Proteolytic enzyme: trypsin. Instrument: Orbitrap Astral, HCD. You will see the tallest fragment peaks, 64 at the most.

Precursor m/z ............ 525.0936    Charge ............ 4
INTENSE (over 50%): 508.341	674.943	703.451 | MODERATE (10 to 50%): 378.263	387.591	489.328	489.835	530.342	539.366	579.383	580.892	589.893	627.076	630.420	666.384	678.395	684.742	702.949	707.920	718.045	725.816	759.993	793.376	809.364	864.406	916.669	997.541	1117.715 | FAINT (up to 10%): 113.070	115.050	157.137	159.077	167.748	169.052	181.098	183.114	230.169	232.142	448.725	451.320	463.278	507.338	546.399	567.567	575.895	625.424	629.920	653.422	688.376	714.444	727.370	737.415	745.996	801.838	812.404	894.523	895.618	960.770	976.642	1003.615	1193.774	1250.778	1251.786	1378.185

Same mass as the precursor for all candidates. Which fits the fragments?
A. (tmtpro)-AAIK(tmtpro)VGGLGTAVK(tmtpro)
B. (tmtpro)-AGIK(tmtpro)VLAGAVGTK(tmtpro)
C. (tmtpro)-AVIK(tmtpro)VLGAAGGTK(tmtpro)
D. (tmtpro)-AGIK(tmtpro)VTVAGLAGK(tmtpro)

Chosen: D ((tmtpro)-AGIK(tmtpro)VTVAGLAGK(tmtpro)). Ion types: b and y; matched: 1 for A, 3 for B, 1 for C and 9 for D.

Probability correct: 99%
Fragment ions:
ion	m/z
b9 2+	703.451
y2	508.341
b8 2+	674.943
b4 2+	489.835
y3	579.383
b6 2+	589.893
b5 2+	539.366
b7-H2O 2+	630.420
b10 2+	759.993
b6-H2O 2+	580.892
y1	451.320
y8-NH3	1003.615